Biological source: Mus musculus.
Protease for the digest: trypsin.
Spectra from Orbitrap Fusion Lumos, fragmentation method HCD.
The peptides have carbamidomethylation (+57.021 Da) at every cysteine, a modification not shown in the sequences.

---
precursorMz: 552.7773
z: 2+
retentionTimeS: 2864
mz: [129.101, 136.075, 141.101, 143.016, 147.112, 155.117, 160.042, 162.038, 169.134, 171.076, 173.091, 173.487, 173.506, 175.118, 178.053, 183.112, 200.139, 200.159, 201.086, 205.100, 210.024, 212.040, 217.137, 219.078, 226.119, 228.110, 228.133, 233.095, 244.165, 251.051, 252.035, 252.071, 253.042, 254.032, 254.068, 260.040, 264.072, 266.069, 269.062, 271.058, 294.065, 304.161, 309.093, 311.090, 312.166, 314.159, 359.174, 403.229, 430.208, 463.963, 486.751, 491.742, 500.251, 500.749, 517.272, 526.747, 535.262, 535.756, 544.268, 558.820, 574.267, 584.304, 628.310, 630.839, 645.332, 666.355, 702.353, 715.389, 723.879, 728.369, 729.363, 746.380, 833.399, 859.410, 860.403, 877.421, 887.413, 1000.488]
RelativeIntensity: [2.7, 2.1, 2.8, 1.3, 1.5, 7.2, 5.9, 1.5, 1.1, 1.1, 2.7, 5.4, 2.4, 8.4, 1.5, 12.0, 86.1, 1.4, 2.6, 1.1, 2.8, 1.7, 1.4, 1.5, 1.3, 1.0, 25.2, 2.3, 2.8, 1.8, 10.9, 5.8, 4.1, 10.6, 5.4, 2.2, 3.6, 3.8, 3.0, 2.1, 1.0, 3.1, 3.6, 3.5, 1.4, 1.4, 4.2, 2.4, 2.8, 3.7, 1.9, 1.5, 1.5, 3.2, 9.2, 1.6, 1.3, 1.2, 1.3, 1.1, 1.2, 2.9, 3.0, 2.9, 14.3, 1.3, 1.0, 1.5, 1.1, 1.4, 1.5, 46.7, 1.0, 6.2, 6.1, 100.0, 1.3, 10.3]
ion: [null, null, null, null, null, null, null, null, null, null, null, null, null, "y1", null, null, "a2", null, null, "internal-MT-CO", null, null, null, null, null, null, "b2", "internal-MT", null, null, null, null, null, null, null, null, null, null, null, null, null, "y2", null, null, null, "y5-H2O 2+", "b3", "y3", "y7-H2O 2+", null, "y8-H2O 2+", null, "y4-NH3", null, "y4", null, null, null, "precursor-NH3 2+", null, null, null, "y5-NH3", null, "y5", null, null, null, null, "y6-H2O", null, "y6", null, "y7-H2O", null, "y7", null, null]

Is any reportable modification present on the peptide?
Modifications to report: none.

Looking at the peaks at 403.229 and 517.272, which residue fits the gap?
Peak-to-peak difference 114.043; matches asparagine (N), residue mass 114.043.

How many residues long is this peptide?
Peptide length = 9 residues.

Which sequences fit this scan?
1. NIMTQNVER - 99%

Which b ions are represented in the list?
b2 and b3.

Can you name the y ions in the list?
y1, y2, y3, y4, y5, y6 and y7.